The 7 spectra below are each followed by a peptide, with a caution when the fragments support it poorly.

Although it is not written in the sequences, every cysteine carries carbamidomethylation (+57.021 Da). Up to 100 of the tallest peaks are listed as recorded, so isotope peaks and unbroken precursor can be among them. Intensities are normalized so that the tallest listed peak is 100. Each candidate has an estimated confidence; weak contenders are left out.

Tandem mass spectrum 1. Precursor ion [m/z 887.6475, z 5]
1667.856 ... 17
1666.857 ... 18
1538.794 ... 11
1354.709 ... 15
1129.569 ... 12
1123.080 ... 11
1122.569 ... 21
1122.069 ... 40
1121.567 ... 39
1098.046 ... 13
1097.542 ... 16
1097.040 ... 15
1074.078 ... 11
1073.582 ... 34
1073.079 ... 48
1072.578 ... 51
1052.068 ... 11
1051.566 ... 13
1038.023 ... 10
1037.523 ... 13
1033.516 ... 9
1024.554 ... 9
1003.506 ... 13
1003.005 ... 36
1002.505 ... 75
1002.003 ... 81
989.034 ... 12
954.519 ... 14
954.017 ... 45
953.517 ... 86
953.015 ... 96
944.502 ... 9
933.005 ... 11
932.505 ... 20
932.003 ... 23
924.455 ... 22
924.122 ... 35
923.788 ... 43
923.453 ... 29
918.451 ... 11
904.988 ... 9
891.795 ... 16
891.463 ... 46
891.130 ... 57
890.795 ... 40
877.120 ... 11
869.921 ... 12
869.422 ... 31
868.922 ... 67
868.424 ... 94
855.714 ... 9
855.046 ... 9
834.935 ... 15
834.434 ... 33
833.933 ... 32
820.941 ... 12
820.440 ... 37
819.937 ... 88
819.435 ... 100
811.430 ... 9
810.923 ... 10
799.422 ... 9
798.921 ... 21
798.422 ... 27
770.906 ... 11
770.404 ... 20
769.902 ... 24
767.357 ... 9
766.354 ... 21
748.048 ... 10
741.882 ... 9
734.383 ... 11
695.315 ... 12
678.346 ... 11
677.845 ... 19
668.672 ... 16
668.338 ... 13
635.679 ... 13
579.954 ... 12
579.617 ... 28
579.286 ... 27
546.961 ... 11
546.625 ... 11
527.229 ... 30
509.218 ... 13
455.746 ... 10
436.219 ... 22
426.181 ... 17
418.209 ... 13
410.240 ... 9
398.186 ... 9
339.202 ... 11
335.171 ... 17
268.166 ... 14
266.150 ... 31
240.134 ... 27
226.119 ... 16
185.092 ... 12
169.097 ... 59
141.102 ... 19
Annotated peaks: 455.746 [y7^2], 868.424 [y15^2], 579.286 [y15^3], 1002.003 [y18^2], 668.338 [y18^3], 1037.523 [y19^2], 1121.567 [y21^2], 748.048 [y21^3], 923.453 [y26^3], 226.119 [b3], 677.845 [b15^2], 1666.857 [b18], 833.933 [b18^2], 1097.040 [b23^2], 819.435 [y15-H3PO4^2], 953.015 [y18-H3PO4^2], 1072.578 [y21-H3PO4^2], 141.102 [int. AP-CO], 169.097 [int. AP], 185.092 [int. PS], 240.134 [int. PAA], 266.150 [int. APP], 268.166 [int. LGP], 339.202 [int. PQL], 410.240 [int. PQLA], 426.181 [int. PPAC], 527.229 [int. PPACT], 579.617 [y15^3 isotope], 579.954 [y15^3 2nd isotope], 668.672 [y18^3 isotope], 678.346 [b15^2 isotope], 819.937 [y15-H3PO4^2 isotope], 820.440 [y15-H3PO4^2 2nd isotope], 820.941 [y15-H3PO4^2 3rd isotope], 834.434 [b18^2 isotope], 834.935 [b18^2 2nd isotope], 868.922 [y15^2 isotope], 869.422 [y15^2 2nd isotope], 869.921 [y15^2 3rd isotope], 923.788 [y26^3 isotope], 924.122 [y26^3 2nd isotope], 924.455 [y26^3 3rd isotope], 953.517 [y18-H3PO4^2 isotope], 954.017 [y18-H3PO4^2 2nd isotope], 954.519 [y18-H3PO4^2 3rd isotope], 1002.505 [y18^2 isotope], 1003.005 [y18^2 2nd isotope], 1003.506 [y18^2 3rd isotope], 1038.023 [y19^2 isotope], 1073.079 [y21-H3PO4^2 isotope], 1073.582 [y21-H3PO4^2 2nd isotope], 1074.078 [y21-H3PO4^2 3rd isotope], 1097.542 [b23^2 isotope], 1098.046 [b23^2 2nd isotope], 1122.069 [y21^2 isotope], 1122.569 [y21^2 2nd isotope], 1123.080 [y21^2 3rd isotope], 1667.856 [b18 isotope]
Shortlist: {"GAPSPGVLGPHASEPQLAPPACTPAAPAVPGPPGPRS[Phospho]PQREPQR": "confident, 98%"}

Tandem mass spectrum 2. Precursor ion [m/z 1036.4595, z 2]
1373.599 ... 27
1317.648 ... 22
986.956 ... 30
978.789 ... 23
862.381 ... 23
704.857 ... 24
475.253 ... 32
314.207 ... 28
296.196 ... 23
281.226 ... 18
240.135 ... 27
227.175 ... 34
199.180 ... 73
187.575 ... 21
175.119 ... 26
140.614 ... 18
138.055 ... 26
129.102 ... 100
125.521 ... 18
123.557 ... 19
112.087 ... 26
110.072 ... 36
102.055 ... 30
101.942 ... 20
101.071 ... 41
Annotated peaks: none
Shortlist: none found

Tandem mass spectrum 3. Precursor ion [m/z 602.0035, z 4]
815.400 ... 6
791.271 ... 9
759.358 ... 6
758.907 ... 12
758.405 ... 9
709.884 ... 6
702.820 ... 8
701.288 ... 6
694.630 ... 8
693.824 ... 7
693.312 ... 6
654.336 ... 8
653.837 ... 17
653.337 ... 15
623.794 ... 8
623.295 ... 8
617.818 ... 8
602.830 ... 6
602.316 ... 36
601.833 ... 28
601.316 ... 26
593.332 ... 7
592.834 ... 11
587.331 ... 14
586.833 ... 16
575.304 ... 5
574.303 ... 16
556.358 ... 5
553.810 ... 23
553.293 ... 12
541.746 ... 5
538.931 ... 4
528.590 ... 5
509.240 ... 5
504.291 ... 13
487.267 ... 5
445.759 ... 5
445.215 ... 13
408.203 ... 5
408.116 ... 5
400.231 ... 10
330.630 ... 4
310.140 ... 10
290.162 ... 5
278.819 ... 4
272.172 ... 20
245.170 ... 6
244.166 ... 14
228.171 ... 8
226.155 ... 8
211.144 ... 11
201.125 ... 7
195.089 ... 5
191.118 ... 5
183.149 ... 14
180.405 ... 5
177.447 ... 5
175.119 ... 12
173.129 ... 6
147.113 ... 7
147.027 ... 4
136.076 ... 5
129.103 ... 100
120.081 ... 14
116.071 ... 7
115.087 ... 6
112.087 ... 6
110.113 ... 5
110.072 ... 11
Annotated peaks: none
Shortlist: no peptide assigned

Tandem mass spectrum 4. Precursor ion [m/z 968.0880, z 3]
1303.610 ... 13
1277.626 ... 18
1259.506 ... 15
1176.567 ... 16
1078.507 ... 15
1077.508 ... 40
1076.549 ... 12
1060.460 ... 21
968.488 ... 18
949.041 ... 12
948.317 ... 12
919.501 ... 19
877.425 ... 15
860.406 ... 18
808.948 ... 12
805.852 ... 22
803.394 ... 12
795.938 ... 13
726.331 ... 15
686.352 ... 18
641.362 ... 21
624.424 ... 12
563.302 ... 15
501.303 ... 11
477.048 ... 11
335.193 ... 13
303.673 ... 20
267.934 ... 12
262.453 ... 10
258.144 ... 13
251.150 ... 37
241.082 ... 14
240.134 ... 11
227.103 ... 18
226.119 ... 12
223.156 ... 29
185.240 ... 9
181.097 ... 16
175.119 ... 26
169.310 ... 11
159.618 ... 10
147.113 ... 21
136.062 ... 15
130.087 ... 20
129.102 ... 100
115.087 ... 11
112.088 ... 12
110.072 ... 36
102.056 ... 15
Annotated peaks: none
Shortlist: unknown

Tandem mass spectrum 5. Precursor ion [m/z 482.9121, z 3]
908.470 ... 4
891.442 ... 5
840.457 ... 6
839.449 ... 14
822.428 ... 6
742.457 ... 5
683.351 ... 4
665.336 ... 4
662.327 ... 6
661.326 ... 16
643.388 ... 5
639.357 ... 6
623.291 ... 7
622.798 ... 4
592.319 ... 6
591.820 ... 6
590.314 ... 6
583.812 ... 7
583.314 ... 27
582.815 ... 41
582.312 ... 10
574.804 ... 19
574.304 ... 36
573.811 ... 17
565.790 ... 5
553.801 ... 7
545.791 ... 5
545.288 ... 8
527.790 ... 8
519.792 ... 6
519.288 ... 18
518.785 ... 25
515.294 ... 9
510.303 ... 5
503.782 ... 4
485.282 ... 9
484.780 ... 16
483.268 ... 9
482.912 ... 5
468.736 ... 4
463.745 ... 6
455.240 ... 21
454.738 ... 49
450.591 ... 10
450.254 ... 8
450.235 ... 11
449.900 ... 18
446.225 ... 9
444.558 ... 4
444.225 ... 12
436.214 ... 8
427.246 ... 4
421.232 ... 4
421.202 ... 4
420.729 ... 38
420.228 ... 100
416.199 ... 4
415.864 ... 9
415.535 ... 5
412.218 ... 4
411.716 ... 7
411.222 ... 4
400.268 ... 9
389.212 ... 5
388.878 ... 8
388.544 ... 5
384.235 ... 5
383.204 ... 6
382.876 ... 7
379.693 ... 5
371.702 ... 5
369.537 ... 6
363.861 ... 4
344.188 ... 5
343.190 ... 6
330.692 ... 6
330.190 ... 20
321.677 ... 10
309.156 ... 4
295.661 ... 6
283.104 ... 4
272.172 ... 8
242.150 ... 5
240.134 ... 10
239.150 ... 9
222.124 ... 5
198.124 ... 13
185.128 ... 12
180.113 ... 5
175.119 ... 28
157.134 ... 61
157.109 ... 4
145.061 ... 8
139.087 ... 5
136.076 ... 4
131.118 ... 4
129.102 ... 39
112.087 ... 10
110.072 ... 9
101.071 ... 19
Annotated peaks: 175.119 [y1], 343.190 [y5^2], 371.702 [y6^2], 839.449 [y7], 420.228 [y7^2], 185.128 [b2], 157.109 [y1-H2O], 222.124 [y3-NH3^2], 822.428 [y7-NH3], 411.222 [y7-H2O^2], 411.716 [y7-NH3^2], 908.470 [y8-H3PO4], 454.738 [y8-H3PO4^2], 518.785 [y9-H3PO4^2], 582.815 [y10-H3PO4^2], 622.798 [y10-H2O^2], 623.291 [y10-NH3^2], 639.357 [y11-H3PO4^2], 510.303 [b5-H3PO4], 421.202 [b8-H2O^2], 157.134 [a2], 450.254 [precursor-H3PO4^3], 482.912 [precursor^3], 242.150 [int. LQ], 665.336 [int. PGPQRE], 101.071 [immonium Q], 112.087 [immonium R-NH3], 412.218 [y7-NH3^2 isotope], 420.729 [y7^2 isotope], 421.232 [y7^2 2nd isotope], 450.591 [precursor-H3PO4^3 isotope], 455.240 [y8-H3PO4^2 isotope], 519.288 [y9-H3PO4^2 isotope], 519.792 [y9-H3PO4^2 2nd isotope], 583.314 [y10-H3PO4^2 isotope], 583.812 [y10-H3PO4^2 2nd isotope], 840.457 [y7 isotope]
Shortlist: {"ALQKS[Phospho]PGPQRER": "confident, 99%"}

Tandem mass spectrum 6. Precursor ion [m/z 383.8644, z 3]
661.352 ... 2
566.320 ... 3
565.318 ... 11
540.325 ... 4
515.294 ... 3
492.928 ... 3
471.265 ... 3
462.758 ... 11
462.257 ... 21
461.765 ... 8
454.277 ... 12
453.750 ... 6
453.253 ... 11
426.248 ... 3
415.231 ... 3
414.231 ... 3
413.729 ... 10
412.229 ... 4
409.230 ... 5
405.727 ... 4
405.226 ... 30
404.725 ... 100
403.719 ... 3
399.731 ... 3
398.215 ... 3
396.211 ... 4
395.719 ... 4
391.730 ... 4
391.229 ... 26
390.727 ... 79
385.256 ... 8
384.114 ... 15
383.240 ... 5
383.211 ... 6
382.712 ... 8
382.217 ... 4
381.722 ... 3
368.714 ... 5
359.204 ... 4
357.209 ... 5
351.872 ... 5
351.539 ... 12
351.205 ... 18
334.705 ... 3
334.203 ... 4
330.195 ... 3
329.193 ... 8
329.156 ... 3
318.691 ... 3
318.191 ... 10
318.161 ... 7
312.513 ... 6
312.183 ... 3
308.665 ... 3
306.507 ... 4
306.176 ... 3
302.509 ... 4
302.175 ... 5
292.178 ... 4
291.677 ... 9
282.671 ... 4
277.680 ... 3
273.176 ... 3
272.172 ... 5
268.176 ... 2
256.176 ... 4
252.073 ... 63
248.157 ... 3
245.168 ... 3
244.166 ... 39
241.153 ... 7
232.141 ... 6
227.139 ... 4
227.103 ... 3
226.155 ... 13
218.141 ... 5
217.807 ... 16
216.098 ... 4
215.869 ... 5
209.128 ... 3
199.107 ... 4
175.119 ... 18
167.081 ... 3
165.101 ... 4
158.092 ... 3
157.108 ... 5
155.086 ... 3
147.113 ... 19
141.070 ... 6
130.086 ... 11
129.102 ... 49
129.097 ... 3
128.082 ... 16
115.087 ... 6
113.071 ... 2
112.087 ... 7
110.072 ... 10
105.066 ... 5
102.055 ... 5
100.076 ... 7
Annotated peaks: 147.113 [y1], 244.166 [y2], 256.176 [b2], 129.102 [y1-H2O], 130.086 [y1-NH3], 226.155 [y2-H2O], 227.139 [y2-NH3], 241.153 [b4-H2O^2], 291.677 [b5-H3PO4^2], 404.725 [b7-H3PO4^2], 453.253 [b8-H3PO4^2], 351.205 [precursor-H3PO4^3], 102.055 [immonium E], 112.087 [immonium R-NH3], 245.168 [y2 isotope], 292.178 [b5-H3PO4^2 isotope], 351.539 [precursor-H3PO4^3 isotope], 351.872 [precursor-H3PO4^3 2nd isotope], 405.226 [b7-H3PO4^2 isotope], 405.727 [b7-H3PO4^2 2nd isotope], 453.750 [b8-H3PO4^2 isotope]
Shortlist: {"RVSRT[Phospho]PEPK": "fairly confident, 85%", "RVS[Phospho]RTPEPK": "doubtful, 15%"}
Positional isomers that this scan does not fully resolve.

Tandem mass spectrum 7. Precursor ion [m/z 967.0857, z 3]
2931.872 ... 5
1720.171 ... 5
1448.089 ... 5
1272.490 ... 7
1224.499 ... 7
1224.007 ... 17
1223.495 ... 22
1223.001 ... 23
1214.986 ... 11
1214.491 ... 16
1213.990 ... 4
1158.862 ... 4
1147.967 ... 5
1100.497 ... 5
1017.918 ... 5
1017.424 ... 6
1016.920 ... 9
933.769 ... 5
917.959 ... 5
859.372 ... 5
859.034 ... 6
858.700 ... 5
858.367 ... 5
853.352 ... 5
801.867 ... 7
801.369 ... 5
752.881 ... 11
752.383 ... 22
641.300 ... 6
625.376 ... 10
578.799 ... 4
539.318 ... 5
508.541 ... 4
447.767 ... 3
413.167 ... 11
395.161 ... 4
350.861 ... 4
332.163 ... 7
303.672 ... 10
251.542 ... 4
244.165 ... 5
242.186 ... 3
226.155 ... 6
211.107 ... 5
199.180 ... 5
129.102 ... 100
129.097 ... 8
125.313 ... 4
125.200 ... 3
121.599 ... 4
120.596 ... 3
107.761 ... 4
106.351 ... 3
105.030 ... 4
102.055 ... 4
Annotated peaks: none
Shortlist: no peptide assigned

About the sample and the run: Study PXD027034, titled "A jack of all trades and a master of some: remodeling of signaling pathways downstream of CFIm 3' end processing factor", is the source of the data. The sample analysed here came from Homo sapiens. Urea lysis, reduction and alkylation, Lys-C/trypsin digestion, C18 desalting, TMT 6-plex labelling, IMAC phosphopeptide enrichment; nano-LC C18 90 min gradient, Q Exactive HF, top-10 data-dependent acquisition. For these measurements the instrument was Q Exactive HF.